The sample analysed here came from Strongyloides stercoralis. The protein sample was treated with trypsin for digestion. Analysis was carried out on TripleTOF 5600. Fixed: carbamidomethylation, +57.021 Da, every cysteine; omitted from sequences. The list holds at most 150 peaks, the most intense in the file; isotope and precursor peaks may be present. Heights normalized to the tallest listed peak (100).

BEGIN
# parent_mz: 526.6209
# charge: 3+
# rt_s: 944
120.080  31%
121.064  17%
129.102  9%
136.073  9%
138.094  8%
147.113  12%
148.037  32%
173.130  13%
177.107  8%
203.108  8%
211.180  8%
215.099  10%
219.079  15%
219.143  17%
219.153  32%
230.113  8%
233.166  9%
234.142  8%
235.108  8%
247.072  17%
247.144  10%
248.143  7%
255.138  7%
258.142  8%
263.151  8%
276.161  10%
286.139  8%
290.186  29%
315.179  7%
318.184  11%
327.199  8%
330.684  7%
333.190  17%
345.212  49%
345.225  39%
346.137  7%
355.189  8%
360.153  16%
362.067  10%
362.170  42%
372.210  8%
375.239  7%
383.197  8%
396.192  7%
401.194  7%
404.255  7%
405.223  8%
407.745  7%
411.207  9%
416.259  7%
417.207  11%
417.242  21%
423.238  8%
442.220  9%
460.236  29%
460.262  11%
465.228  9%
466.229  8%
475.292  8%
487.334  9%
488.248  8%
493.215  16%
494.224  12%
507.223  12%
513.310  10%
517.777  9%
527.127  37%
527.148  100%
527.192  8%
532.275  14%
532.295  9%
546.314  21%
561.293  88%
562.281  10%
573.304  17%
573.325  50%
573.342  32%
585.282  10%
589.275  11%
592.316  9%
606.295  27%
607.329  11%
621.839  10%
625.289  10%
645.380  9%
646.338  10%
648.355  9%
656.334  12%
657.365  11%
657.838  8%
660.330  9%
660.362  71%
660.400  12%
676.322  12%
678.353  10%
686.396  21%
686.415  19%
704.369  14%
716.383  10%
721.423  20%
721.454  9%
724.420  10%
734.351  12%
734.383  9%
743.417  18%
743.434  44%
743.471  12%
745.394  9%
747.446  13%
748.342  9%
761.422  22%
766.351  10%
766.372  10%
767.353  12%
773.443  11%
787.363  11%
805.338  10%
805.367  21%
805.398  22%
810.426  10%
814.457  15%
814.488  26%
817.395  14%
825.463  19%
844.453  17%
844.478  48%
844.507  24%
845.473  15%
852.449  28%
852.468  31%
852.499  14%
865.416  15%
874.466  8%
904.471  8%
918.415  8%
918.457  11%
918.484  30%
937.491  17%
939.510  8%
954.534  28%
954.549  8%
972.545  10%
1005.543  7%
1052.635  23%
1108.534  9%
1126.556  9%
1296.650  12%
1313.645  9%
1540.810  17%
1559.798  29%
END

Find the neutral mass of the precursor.
1576.841 Da, found by subtracting 1.00728 from the m/z and multiplying the difference by 3.

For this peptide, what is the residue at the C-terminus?
K, that is, lysine.

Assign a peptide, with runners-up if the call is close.
FVDMIQTGIIDPTK
Confidence: probable

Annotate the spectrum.
| m/z | ion |
|---|---|
| 120.080 | immonium F |
| 129.102 | y1-18 |
| 147.113 | y1 |
| 219.153 | a2 |
| 247.144 | b2 |
| 327.199 | y3-18 |
| 345.212 | y3 |
| 362.170 | b3 |
| 460.236 | y4 |
| 493.215 | b4 |
| 573.325 | y5 |
| 606.295 | b5 |
| 657.838 | y12-17^2 |
| 686.415 | y6 |
| 734.351 | b6 |
| 743.434 | y7 |
| 817.395 | b7-18 |
| 844.478 | y8 |
| 954.534 | y9-18 |
| 972.545 | y9 |
| 1313.645 | b12-17 |